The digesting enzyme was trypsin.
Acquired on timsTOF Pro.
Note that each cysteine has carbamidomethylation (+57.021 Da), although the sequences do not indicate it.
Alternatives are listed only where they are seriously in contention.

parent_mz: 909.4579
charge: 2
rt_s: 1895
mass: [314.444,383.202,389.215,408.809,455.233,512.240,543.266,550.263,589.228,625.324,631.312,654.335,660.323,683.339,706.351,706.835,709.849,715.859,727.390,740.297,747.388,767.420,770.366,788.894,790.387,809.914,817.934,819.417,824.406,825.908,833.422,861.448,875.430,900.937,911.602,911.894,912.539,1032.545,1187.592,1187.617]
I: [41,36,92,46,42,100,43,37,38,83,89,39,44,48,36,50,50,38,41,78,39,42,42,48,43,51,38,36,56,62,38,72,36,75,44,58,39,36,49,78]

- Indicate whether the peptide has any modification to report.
  Negative.

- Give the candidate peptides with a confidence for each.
  1. AVAFQNPQTHVIENLH (0.99)

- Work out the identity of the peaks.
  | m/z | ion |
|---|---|
| 512.24 | y4 |
| 389.22 | b4 |
| 631.31 | b6 |
| 625.32 | y5 |
| 1187.62 | y10 |
| 900.94 | parent-17^2 |
| 861.45 | y7 |
| 824.41 | y14^2 |
| 706.84 | y12-17^2 |
| 709.85 | b13-17^2 |
| 788.89 | y13^2 |
| 383.20 | y3 |
| 706.35 | y12-18^2 |

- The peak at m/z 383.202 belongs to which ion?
  m/z 383.202 corresponds to y3, i.e. the last 3 residues (NLH), charge 1+.

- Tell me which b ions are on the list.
  b4 and b6.

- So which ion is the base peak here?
  Ion y4 is the peak at m/z 512.240: the last 4 residues (ENLH), charge 1+.

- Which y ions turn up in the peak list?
  y3, y4, y5, y7, y10, y13 and y14.